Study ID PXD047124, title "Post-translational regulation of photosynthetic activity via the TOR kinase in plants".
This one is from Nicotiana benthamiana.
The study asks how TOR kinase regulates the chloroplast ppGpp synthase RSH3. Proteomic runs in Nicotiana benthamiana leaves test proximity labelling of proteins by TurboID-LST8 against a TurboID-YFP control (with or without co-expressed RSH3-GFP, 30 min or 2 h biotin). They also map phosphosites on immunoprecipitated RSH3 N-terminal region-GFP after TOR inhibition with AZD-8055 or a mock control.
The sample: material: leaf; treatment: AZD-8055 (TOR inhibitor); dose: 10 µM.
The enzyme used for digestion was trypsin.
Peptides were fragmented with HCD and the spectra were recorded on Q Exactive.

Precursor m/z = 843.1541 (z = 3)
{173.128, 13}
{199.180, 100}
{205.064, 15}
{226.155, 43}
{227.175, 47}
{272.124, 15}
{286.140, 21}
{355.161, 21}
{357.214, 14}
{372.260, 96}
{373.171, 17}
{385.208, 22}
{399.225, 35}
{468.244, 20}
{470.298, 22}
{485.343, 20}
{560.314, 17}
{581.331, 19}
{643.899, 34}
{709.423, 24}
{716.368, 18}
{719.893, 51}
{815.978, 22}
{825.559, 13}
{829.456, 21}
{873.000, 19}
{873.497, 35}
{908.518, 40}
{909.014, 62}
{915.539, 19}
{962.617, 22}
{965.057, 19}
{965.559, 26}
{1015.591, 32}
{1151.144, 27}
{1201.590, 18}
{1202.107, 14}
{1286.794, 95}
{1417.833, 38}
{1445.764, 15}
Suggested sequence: LLGDVTIANGGVMPNIHNLLLPKK
Assignment confidence: confident, 99%
PTMs: none
Theoretical neutral mass: 2526.4356 Da
Explained intensity: 77%
Measured neutral mass: 2526.440 Da
Residues the ladder does not order: G3-D4, G10-V12, P14-I16, N18-L20, P22-K24
Labelled peaks:
{173.128, 13} [?]
{199.180, 100} [a2]
{205.064, 15} [?]
{226.155, 43} [int(PK)]
{227.175, 47} [b2]
{272.124, 15} [int(GDV)]
{286.140, 21} [int(LGD)]
{355.161, 21} [?]
{357.214, 14} [?]
{372.260, 96} [y3]
{373.171, 17} [int(GDVT)]
{385.208, 22} [int(LGDV)]
{399.225, 35} [b4]
{468.244, 20} [?]
{470.298, 22} [?]
{485.343, 20} [y4]
{560.314, 17} [?]
{581.331, 19} [b6-H2O]
{643.899, 34} [y11++]
{709.423, 24} [y12++]
{716.368, 18} [?]
{719.893, 51} [?]
{815.978, 22} [y15++]
{825.559, 13} [y7]
{829.456, 21} [?]
{873.000, 19} [y16++]
{873.497, 35} [y16++ M+1]
{908.518, 40} [y17++]
{909.014, 62} [y17++ M+1]
{915.539, 19} [?]
{962.617, 22} [y8]
{965.057, 19} [y18++]
{965.559, 26} [y18++ M+1]
{1015.591, 32} [y19++]
{1151.144, 27} [y22++]
{1201.590, 18} [?]
{1202.107, 14} [?]
{1286.794, 95} [y11]
{1417.833, 38} [y12]
{1445.764, 15} [?]